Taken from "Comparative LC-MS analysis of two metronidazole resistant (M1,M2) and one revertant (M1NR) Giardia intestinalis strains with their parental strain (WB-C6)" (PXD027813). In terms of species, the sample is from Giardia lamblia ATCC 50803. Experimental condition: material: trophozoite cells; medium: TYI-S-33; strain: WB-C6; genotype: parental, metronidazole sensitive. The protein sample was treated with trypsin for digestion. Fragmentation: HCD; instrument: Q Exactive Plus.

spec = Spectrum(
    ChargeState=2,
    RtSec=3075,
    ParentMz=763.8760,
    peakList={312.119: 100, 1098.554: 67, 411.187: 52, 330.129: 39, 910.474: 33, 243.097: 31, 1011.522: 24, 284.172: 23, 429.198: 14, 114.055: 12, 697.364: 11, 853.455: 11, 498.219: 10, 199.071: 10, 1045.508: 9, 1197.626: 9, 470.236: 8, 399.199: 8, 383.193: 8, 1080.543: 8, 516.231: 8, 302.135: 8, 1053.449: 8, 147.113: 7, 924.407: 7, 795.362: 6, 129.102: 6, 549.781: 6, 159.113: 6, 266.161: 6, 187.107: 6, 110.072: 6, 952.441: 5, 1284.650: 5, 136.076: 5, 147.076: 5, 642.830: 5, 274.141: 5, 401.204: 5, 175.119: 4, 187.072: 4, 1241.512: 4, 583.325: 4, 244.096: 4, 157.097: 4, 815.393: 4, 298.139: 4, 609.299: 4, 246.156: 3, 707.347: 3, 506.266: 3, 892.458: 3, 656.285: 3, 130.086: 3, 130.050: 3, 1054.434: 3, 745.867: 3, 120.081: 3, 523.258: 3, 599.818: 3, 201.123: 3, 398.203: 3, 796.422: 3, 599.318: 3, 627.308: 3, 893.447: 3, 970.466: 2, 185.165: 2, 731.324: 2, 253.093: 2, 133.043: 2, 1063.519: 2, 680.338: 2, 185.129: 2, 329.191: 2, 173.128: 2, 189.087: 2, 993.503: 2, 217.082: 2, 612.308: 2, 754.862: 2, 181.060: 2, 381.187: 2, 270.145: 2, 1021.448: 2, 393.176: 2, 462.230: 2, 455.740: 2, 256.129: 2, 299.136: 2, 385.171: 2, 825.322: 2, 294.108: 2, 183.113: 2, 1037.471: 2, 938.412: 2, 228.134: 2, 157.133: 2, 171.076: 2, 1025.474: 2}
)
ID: [Acetyl]-AESVSTGGVNLADHK
Probability: 99%
Theoretical neutral mass: 1525.7373 Da | Error: +0.1 ppm | Matched intensity: 81% | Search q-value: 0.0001 | Species: Giardia intestinalis | Order taken from the database: none
Identified fragments: {"147.113": "y1", "284.172": "y2", "399.199": "y3", "470.236": "y4", "583.325": "y5", "697.364": "y6", "853.455": "y8", "910.474": "y9", "455.740": "y9++", "1011.522": "y10", "506.266": "y10++", "1098.554": "y11", "549.781": "y11++", "1197.626": "y12", "599.318": "y12++", "1284.650": "y13", "642.830": "y13++", "707.347": "y14++", "114.055": "b1", "243.097": "b2", "330.129": "b3", "429.198": "b4", "516.231": "b5", "731.324": "b8", "129.102": "y1-H2O", "130.086": "y1-NH3", "266.161": "y2-H2O", "381.187": "y3-H2O", "680.338": "y6-NH3", "892.458": "y9-H2O", "893.447": "y9-NH3", "993.503": "y10-H2O", "1080.543": "y11-H2O", "312.119": "b3-H2O", "411.187": "b4-H2O", "498.219": "b5-H2O", "656.285": "b7-H2O", "302.135": "a3", "401.204": "a4", "157.097": "int. GV", "157.133": "int. LA-CO", "159.113": "int. SV-CO", "171.076": "int. ST-H2O", "185.129": "int. LA", "187.072": "int. AD", "187.107": "int. SV", "189.087": "int. ST", "199.071": "int. ES-H2O", "217.082": "int. ES", "228.134": "int. NL", "253.093": "int. DH", "256.129": "int. SVS-H2O", "274.141": "int. SVS", "110.072": "imm H", "599.818": "y12++ iso1"}